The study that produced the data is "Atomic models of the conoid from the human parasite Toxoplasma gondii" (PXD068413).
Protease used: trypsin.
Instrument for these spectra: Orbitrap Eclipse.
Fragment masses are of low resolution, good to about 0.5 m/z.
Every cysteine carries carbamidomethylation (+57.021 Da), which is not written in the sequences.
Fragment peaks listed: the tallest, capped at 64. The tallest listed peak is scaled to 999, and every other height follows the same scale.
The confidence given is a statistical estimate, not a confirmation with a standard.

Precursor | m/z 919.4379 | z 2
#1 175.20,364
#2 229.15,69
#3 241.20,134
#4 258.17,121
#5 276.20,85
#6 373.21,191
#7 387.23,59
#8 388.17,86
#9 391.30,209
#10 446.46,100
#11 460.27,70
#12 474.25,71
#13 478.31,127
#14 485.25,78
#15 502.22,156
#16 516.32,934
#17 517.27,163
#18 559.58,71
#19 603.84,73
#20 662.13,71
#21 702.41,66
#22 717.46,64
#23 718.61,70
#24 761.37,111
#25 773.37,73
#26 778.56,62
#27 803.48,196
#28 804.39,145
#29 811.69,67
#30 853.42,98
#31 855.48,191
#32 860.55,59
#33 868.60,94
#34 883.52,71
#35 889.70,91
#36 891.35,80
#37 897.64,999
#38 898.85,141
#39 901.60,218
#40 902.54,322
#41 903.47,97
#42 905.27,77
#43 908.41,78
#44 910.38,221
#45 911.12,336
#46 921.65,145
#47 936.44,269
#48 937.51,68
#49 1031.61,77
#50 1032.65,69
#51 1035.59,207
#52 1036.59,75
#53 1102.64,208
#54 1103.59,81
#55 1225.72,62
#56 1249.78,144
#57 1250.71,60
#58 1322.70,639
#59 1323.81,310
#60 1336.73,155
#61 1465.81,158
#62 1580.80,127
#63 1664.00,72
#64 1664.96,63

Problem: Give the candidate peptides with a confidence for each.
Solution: TRDESFAEVTADQAAAR
Confidence in the match: firm, 99%

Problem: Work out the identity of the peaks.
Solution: 516.32 = y5 | 1322.70 = b12 | 175.20 = y1 | 902.54 = y9 | 1323.81 = b12 isotope | 936.44 = b8 | 910.38 = p-18^2 | 1102.64 = y11 | 1035.59 = b9 | 803.48 = y8 | 373.21 = b3 | 517.27 = y5 isotope | 1465.81 = y14 | 502.22 = b4 | 1336.73 = y13 | 1249.78 = y12 | 241.20 = b2-17 | 1580.80 = y15 | 258.17 = b2 | 761.37 = b14^2 | 903.47 = y9 isotope | 388.17 = y4 | 1103.59 = y11 isotope | 485.25 = b4-17 | 908.41 = a8 | 1031.61 = y10 | 1036.59 = b9 isotope | 1664.00 = b16 | 474.25 = a4 | 229.15 = y2-17 | 937.51 = b8 isotope | 702.41 = y7 | 1664.96 = b16 isotope | 1250.71 = y12 isotope

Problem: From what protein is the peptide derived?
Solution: Uncharacterized protein (TGME49_292950, A0A125YMU5), residues 1764 to 1780.

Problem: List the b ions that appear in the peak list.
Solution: b2, b3, b4, b8, b9, b12, b14 and b16.